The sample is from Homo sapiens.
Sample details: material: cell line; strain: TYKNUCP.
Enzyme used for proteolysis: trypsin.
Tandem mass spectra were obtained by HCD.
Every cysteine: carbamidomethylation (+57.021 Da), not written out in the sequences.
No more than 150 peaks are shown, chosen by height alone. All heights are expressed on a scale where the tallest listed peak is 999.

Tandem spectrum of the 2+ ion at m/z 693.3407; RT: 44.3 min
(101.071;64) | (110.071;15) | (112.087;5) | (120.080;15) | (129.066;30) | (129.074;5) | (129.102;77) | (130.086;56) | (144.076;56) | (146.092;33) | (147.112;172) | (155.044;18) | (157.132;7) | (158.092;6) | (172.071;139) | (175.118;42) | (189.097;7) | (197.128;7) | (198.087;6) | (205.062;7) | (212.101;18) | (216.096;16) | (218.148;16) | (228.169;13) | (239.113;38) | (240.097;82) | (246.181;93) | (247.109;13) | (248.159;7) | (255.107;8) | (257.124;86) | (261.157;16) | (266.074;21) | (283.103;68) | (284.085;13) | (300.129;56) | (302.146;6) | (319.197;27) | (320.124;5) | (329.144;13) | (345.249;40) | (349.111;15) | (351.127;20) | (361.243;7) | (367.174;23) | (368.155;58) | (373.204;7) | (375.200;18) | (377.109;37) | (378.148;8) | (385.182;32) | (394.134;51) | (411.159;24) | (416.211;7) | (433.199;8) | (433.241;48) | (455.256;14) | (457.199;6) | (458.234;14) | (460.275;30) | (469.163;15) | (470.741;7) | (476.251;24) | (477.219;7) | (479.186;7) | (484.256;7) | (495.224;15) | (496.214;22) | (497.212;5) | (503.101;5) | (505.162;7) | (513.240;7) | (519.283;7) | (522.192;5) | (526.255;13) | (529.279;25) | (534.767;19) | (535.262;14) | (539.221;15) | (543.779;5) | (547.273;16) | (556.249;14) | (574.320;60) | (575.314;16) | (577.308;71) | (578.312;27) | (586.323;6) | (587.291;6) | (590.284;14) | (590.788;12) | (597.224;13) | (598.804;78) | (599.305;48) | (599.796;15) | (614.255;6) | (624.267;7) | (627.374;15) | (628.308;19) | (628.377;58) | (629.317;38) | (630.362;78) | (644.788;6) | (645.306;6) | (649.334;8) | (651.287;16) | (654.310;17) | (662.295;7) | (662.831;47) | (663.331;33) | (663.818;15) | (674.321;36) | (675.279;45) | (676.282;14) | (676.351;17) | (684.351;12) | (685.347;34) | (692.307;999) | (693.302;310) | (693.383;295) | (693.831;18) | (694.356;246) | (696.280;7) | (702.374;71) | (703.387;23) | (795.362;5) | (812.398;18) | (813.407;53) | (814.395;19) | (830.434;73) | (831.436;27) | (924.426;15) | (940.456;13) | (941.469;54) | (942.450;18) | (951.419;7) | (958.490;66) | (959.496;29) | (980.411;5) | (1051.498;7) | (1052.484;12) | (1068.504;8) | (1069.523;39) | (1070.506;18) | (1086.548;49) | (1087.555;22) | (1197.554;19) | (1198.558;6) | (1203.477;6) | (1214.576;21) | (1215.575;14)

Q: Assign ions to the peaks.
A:
* 147.112 = y1
* 246.181 = y2
* 345.249 = y3
* 460.275 = y4
* 574.320 = y5
* 702.374 = y6
* 830.434 = y7
* 958.490 = y8
* 1086.548 = y9
* 543.779 = y9++
* 172.071 = b1
* 300.129 = b2
* 556.249 = b4
* 129.102 = y1-H2O
* 130.086 = y1-NH3
* 228.169 = y2-H2O
* 685.347 = y6-NH3
* 813.407 = y7-NH3
* 941.469 = y8-NH3
* 470.741 = y8-H2O++
* 1069.523 = y9-NH3
* 534.767 = y9-H2O++
* 535.262 = y9-NH3++
* 598.804 = y10-H2O++
* 283.103 = b2-NH3
* 411.159 = b3-NH3
* 539.221 = b4-NH3
* 144.076 = a1
* 257.124 = QQ internal
* 329.144 = NDV internal
* 385.182 = QQQ internal
* 513.240 = QQQQ internal
* 101.071 = immonium Q
* 599.305 = y10-H2O++ isotope
* 831.436 = y7 isotope
* 959.496 = y8 isotope
* 1087.555 = y9 isotope

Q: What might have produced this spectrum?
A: [+43.0058]-QQQQQQNDVVK - 99%